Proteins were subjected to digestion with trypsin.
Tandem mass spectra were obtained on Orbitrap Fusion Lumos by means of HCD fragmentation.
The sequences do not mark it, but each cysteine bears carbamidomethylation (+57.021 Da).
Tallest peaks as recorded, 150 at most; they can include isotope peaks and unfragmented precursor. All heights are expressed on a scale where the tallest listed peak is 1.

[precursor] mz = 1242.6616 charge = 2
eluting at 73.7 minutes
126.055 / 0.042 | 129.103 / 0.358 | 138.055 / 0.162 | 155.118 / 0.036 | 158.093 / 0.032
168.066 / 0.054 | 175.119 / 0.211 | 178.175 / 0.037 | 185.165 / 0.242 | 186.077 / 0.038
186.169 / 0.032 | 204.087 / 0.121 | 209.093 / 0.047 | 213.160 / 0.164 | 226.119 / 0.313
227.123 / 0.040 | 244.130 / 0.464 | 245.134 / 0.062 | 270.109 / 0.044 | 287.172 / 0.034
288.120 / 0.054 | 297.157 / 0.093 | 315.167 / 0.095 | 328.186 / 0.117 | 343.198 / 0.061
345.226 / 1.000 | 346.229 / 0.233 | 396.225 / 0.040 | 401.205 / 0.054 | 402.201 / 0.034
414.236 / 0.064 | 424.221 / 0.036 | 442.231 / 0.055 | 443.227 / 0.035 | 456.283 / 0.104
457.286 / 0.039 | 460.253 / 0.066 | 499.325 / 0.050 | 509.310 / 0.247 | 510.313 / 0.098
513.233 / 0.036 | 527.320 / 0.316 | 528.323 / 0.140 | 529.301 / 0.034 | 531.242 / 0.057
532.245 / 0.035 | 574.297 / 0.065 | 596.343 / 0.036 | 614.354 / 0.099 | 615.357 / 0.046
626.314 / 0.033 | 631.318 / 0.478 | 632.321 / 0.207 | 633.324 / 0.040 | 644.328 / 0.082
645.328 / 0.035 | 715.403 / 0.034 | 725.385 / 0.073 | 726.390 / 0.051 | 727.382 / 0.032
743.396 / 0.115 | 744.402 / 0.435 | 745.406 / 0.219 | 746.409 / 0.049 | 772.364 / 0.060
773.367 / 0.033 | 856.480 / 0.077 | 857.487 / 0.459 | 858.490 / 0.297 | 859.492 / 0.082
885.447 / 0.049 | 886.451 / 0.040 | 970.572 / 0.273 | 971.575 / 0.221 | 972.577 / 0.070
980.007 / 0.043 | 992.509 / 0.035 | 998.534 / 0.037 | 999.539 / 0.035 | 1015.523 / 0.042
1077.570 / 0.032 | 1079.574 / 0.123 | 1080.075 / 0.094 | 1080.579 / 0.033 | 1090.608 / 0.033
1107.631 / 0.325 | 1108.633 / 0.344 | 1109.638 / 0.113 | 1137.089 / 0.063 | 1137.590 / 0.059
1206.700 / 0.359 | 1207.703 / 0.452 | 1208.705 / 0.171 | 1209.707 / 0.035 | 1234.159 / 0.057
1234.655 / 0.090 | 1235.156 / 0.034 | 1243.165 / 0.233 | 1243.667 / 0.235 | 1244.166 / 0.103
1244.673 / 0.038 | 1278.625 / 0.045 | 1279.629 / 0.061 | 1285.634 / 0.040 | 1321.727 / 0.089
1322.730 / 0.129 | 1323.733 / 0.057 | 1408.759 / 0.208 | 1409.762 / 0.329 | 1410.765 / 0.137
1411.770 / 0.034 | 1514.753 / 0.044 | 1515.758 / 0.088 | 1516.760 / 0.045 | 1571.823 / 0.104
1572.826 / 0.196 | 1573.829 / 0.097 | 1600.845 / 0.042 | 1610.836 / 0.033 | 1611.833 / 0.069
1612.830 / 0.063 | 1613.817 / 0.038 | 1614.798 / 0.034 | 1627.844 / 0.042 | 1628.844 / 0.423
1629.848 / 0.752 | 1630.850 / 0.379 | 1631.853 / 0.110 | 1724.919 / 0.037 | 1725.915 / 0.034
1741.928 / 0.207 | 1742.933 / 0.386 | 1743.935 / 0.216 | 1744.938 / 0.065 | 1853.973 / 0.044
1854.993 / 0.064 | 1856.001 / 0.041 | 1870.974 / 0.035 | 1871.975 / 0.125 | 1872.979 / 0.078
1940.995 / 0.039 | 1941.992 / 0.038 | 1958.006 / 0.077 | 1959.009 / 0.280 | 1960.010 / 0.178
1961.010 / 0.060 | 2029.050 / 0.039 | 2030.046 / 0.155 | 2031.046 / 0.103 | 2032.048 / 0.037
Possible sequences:
  IVDKASELGYSDVHLLLGNDGLR	99%
PTMs: none
Formula: C109H178N30O36
Monoisotopic mass: 2483.3020 Da
Intensity explained: 74%
Backbone bonds with an ion: 20 of 22
Assigned peaks: 158.093 y1-NH3+, 175.119 y1+, 185.165 a2+, 186.169 a2+ M+1, 213.160 b2+, 244.130 int DK, 245.134 int DK M+1, 270.109 int ASE-H2O, 287.172 int KAS, 288.120 int ASE, 315.167 int DKA, 328.186 b3+, 343.198 int VDK, 345.226 y3+, 346.229 y3+ M+1, 401.205 int ASEL, 402.201 int DKAS, 414.236 int VDKA, 443.227 y4-NH3+, 456.283 b4+, 457.286 b4+ M+1, 460.253 y4+, 499.325 a5+, 509.310 b5-H2O+, 510.313 b5-H2O+ M+1, 527.320 b5+, 528.323 b5+ M+1, 574.297 y5+, 596.343 b6-H2O+, 614.354 b6+, 615.357 b6+ M+1, 631.318 y6+, 632.321 y6+ M+1, 633.324 y6+ M+2, 715.403 a7+, 725.385 b7-H2O+, 726.390 b7-H2O+ M+1, 727.382 y7-NH3+, 743.396 b7+, 744.402 y7+, 745.406 y7+ M+1, 746.409 y7+ M+2, 856.480 b8+, 857.487 y8+, 858.490 y8+ M+1, 859.492 y8+ M+2, 970.572 y9+, 971.575 y9+ M+1, 972.577 y9+ M+2, 1090.608 y10-NH3+, 1107.631 y10+, 1108.633 y10+ M+1, 1109.638 y10+ M+2, 1206.700 y11+, 1207.703 y11+ M+1, 1208.705 y11+ M+2, 1209.707 y11+ M+3, 1234.159 parent-NH3++, 1234.655 parent-NH3++ M+1, 1235.156 parent-NH3++ M+2, 1278.625 b12+, 1279.629 b12+ M+1, 1321.727 y12+, 1322.730 y12+ M+1, 1323.733 y12+ M+2, 1408.759 y13+, 1409.762 y13+ M+1, 1410.765 y13+ M+2, 1411.770 y13+ M+3, 1514.753 b14+, 1571.823 y14+, 1572.826 y14+ M+1, 1573.829 y14+ M+2, 1627.844 b15+, 1628.844 y15+, 1629.848 y15+ M+1, 1630.850 y15+ M+2, 1631.853 y15+ M+3, 1741.928 y16+, 1742.933 y16+ M+1, 1743.935 y16+ M+2, 1744.938 y16+ M+3, 1870.974 y17+, 1958.006 y18+, 2029.050 y19+